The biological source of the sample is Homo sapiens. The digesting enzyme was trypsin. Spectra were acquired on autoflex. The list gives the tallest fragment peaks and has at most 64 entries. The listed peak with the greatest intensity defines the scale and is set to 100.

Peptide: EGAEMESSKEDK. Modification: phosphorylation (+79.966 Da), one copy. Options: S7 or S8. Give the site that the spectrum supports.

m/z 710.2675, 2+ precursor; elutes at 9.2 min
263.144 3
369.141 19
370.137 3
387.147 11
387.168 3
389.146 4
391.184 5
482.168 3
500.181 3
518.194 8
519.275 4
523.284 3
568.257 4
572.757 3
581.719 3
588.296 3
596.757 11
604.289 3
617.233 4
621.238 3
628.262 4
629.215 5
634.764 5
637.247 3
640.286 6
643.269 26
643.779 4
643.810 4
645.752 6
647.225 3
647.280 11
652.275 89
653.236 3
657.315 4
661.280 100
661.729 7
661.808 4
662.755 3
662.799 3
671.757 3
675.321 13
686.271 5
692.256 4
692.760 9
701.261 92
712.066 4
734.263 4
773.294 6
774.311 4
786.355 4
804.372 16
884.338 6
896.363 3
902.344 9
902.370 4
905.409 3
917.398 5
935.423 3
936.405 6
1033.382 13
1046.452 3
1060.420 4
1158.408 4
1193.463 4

The location is S8: EGAEMESS[+79.9663]KEDK. Modification at S8 explains y5 at 686.271 and b7 at 734.263; modification at S7 does not.

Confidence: confident
Annotation:
* 369.141 = b4-18
* 387.147 = b4
* 389.146 = int. GAEM
* 391.184 = y3
* 500.181 = b5-18
* 518.194 = b5
* 519.275 = y4
* 568.257 = y10-98^2+
* 581.719 = y9^2+
* 588.296 = y5-98
* 596.757 = y11-98^2+
* 617.233 = y10^2+
* 629.215 = b6-18
* 637.247 = y11-17^2+
* 645.752 = y11^2+
* 647.225 = b6
* 661.280 = precursor-98^2+
* 675.321 = y6-98
* 686.271 = y5
* 701.261 = precursor-18^2+
* 734.263 = b7
* 773.294 = y6
* 804.372 = y7-98
* 884.338 = y7-18
* 902.344 = y7
* 935.423 = y8-98
* 1033.382 = y8
* 1060.420 = b10-98
* 1158.408 = b10